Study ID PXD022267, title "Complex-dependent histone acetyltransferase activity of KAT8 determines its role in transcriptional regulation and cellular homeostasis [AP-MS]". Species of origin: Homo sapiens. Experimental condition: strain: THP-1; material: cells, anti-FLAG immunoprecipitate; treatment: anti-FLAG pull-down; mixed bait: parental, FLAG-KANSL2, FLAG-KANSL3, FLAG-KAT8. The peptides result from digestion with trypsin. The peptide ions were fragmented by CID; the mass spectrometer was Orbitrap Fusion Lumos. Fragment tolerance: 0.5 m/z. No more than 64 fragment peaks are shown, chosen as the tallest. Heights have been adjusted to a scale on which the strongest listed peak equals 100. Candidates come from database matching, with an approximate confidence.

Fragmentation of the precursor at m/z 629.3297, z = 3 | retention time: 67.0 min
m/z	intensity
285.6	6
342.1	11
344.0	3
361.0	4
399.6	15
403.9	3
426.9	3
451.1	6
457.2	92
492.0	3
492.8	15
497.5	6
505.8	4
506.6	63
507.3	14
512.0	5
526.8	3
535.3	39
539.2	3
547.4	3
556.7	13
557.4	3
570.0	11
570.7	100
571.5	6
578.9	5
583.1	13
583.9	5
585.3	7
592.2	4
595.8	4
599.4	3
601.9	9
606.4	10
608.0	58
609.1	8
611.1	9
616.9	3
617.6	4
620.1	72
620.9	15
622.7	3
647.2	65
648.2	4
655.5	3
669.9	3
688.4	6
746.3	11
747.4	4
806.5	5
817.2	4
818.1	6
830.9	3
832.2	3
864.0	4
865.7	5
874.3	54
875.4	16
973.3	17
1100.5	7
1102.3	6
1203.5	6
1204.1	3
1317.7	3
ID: [TMTpro]-QHLDDVGAVPM[Oxidation]VER
Match probability: 99%
Modified residues: a TMTpro tag on the N-terminus and oxidation on M11
Molecular formula: C74[13C]7H133N21[15N]2O26S
Precursor mass error: -0.8 ppm
Bonds covered: 8 of 13
Protein's organism: Homo sapiens
Observed mass: 1884.967 Da
Peak annotations: b8^2 at 570.7; b5^2 at 457.2; b9^2 at 620.1; y5 at 647.2; b6^2 at 506.6; y8 at 874.3; b7^2 at 535.3; y9 at 973.3; y8 isotope at 875.4; b4^2 at 399.6; b3^2 at 342.1; y6 at 746.3; b9-18^2 at 611.1; y11 at 1203.5; b2^2 at 285.6; y5 isotope at 648.2; y6 isotope at 747.4; y7 at 817.2